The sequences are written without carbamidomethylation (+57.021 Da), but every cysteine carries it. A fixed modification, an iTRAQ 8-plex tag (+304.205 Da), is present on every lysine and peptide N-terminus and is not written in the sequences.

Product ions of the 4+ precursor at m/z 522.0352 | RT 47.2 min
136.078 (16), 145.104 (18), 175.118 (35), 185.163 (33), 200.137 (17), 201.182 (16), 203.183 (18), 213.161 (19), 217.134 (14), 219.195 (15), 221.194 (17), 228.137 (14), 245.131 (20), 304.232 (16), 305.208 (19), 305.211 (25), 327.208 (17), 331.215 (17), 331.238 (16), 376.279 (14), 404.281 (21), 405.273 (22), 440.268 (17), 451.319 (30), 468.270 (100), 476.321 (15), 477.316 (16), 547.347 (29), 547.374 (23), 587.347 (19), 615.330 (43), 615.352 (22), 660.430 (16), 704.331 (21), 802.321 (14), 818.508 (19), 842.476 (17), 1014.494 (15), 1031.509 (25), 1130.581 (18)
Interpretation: YFLNLVLVDEEDRR (near certain)
PTMs: only the fixed ones
Calculated monoisotopic mass: 2084.1209 Da
Bonds covered: 8 of 13
Order not fixed by the main ion series: L3-N4, L7-D9, E10-D12
Interpreted peaks:
136.078 16 imm Y
145.104 18 ?
175.118 35 y1
185.163 33 ?
200.137 17 ?
201.182 16 ?
203.183 18 ?
213.161 19 ?
217.134 14 ?
219.195 15 ?
221.194 17 ?
228.137 14 ?
245.131 20 ?
304.232 16 ?
305.208 19 ?
305.211 25 intact tag
327.208 17 ?
331.215 17 y2
331.238 16 ?
376.279 14 ?
404.281 21 ?
405.273 22 ?
440.268 17 ?
451.319 30 ?
468.270 100 b1
476.321 15 ?
477.316 16 ?
547.347 29 ?
547.374 23 ?
587.347 19 a2
615.330 43 ?
615.352 22 b2
660.430 16 ?
704.331 21 y5
802.321 14 y6-17
818.508 19 ?
842.476 17 b4
1014.494 15 y8-17
1031.509 25 y8
1130.581 18 y9

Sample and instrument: The sample was obtained from Felis catus. Experimental condition: time: 7 days post-infection. Cleavage enzyme: trypsin. For these measurements the instrument was TripleTOF 5600.